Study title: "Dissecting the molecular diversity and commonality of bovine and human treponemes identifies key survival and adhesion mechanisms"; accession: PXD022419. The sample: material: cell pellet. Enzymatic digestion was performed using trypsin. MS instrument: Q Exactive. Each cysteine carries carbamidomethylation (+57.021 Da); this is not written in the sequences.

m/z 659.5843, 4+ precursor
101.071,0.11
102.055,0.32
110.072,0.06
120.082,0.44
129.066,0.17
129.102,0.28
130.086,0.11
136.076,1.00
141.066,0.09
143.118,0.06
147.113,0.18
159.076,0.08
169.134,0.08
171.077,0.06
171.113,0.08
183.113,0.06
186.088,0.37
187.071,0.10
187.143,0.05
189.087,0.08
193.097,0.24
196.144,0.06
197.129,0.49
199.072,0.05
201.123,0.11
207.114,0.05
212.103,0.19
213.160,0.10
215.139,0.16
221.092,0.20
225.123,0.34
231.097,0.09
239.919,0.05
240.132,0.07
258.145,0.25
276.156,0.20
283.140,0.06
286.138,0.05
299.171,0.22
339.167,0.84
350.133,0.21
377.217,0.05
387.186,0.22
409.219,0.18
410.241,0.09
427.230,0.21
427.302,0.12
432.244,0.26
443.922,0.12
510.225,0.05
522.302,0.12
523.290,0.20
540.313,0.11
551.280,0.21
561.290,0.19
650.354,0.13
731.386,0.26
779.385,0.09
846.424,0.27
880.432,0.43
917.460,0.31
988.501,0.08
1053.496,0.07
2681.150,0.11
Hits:
1) QIGQILTSEGYEVAGTAADGLEGVEK	90%
Theoretical neutral mass: 2634.3025 Da
Error: +2.1 ppm
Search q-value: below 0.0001
Residues the ladder does not order: Q1-G3, L6-T16, G20-L21, G23-V24
Labelled peaks: [(101.071, "a1"), (102.055, "immonium E"), (129.102, "y1-H2O"), (130.086, "y1-NH3"), (136.076, "immonium Y"), (147.113, "y1"), (225.123, "b2-NH3"), (258.145, "y2-H2O"), (276.156, "y2"), (286.138, "int(DGL)"), (299.171, "b3"), (350.133, "int(EGY)"), (409.219, "b4-H2O"), (427.230, "b4"), (432.244, "y4"), (522.302, "b5-H2O"), (523.290, "b5-NH3"), (540.313, "b5"), (561.290, "y5"), (731.386, "y7"), (846.424, "y8"), (917.460, "y9"), (988.501, "y10")]